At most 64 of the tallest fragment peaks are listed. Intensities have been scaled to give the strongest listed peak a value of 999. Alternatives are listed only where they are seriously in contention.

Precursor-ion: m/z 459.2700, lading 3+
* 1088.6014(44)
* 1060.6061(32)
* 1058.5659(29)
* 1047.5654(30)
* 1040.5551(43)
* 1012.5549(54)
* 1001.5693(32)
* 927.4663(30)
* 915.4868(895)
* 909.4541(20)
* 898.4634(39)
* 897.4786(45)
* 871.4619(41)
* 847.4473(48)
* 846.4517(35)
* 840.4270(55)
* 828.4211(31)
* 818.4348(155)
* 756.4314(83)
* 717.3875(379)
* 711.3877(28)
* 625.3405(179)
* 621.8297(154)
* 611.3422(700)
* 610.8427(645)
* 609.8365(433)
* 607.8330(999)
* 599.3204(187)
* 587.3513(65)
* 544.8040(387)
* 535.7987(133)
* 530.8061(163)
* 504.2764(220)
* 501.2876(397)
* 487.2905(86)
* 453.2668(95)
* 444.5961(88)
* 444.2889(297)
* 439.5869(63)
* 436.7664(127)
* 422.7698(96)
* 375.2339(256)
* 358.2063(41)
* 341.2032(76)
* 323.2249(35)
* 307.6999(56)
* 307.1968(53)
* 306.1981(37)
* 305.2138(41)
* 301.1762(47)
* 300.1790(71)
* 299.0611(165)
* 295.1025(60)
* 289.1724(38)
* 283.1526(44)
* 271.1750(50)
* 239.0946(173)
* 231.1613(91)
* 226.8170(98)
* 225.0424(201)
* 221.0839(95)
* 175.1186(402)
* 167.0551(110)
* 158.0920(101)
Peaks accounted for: 175.1186 y1+ +R, 375.2339 y3+ +SL, 504.2764 y4+ +E, 717.3875 y7+ +GGV, 818.4348 y8+ +T, 915.4868 y9+ +P, 231.1613 b1++ +(+304.21)-R, 436.7664 b6++, 1001.5693 b7+ +E, 501.2876 b7++, 1088.6014 b8+ +S, 544.8040 b8++, 158.0920 y1-NH3+, 271.1750 y2-NH3+, 358.2063 y3-NH3+, 897.4786 y9-H2O+, 898.4634 y9-NH3+, 756.4314 b5-NH3+, 535.7987 b8-H2O++, 1060.6061 a8+, 453.2668 precursor-H2O+++, 305.2138 intact tag
Candidate: (+304.21)-RPTGGVESLR
Match probability: 99%
Runners-up: n/a
Mods: a TMTpro tag on the N-terminus
Precursor mass error: -1.6 ppm
Matched intensity: 40%
Backbone bonds with an ion: 7 of 9
Measured neutral mass: 1374.788 Da
Residues the ladder does not order: G4-V6

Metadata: The protease used was trypsin. Spectrometer: Orbitrap Fusion Lumos.